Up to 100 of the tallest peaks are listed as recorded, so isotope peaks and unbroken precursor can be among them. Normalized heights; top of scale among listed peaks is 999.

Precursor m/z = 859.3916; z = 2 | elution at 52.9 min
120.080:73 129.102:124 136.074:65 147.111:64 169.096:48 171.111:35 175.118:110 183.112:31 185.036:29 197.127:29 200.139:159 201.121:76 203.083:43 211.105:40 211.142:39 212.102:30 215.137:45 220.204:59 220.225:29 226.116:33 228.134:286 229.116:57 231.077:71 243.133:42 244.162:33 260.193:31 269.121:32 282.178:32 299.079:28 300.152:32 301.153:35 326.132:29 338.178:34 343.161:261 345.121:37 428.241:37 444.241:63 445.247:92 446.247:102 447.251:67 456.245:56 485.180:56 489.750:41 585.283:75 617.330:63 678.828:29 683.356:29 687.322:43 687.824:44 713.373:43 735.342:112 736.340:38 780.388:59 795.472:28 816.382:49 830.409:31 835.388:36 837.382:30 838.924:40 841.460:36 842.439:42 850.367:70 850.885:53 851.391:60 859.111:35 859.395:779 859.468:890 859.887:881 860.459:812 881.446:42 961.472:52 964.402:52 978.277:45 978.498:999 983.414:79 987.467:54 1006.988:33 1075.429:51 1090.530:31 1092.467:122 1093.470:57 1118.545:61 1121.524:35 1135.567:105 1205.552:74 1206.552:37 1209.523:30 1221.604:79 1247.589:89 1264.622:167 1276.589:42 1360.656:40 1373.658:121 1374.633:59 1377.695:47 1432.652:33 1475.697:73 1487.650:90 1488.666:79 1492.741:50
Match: M(ox)T(-h2o)NPAIQNDFSYYR
Reliability: 90%
Competing matches: -
Mods: oxidation on M1 and dehydration on T2; Molecular formula: C76H108N20O24S; Monoisotopic mass: 1716.7566 Da; Explained intensity: 14%; Backbone bonds with an ion: 10 of 13; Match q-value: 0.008; Protein match: CYFIP-related Rac1 interactor B (CYRIB, Q9NUQ9); Organism: Homo sapiens; Precursor neutral mass: 1716.769 Da; Order not fixed by the main ion series: M1-T2, F10-Y12
Matched peaks:
120.080	immonium F
136.074	immonium Y
175.118	y1
203.083	a2
231.077	b2
338.178	y2
345.121	b3
687.322	y11^2
687.824	y11^2+i
735.342	y5
736.340	y5+i
850.367	y6
964.402	y7
983.414	b9
1075.429	y8-NH3
1092.467	y8
1093.470	y8+i
1205.552	y9
1206.552	y9+i
1276.589	y10
1373.658	y11

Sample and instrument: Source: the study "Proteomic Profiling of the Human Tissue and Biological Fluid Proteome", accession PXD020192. Species: Homo sapiens. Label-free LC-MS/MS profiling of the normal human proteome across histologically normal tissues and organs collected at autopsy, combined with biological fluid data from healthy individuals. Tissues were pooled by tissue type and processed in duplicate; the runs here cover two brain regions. The sample: material: frontal cortex; clinical group: normal. Proteins were subjected to digestion with trypsin. Spectra were recorded on Q Exactive HF using HCD fragmentation.